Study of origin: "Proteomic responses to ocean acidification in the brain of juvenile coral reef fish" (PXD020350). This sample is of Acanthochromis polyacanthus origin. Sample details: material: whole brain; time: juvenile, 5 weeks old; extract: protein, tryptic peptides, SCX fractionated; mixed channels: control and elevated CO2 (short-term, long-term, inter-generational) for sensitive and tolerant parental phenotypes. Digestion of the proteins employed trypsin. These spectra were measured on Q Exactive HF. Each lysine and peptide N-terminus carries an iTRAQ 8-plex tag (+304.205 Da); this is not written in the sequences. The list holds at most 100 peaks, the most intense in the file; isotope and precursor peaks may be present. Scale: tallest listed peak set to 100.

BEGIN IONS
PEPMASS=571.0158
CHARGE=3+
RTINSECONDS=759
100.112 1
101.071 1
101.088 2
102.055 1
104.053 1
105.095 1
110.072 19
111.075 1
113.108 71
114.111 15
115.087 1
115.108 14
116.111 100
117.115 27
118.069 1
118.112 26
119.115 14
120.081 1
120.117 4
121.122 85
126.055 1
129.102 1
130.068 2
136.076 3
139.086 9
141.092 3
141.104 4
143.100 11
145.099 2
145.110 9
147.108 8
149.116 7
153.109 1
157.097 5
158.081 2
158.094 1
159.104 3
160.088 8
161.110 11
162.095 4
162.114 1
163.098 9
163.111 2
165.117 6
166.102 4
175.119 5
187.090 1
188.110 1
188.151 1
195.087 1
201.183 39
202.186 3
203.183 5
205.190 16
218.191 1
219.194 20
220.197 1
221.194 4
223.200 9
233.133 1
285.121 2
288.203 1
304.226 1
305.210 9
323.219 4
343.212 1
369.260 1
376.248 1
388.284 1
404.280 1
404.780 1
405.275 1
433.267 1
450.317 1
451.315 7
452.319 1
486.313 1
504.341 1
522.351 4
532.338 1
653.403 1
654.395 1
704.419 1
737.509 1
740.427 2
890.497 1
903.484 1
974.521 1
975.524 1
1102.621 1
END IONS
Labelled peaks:
451.315 y1 +K
522.351 y2 +A
653.403 y3 +M
740.427 y4 +S
903.484 y5 +Y
974.521 y6 +A
737.509 b1 +K
369.260 b1++
486.313 b3++ +AY
504.341 y2-H2O
104.053 imm M
136.076 imm Y
305.210 whole tag
113.108 tag reporter
114.111 tag reporter
115.108 tag reporter
116.111 tag reporter
117.115 tag reporter
118.112 tag reporter
119.115 tag reporter
120.117 tag reporter
121.122 tag reporter
452.319 y1 13C
975.524 y6 13C
Rank 1: KAYSMAK, highly likely
Calculated mass: 1710.0266 Da
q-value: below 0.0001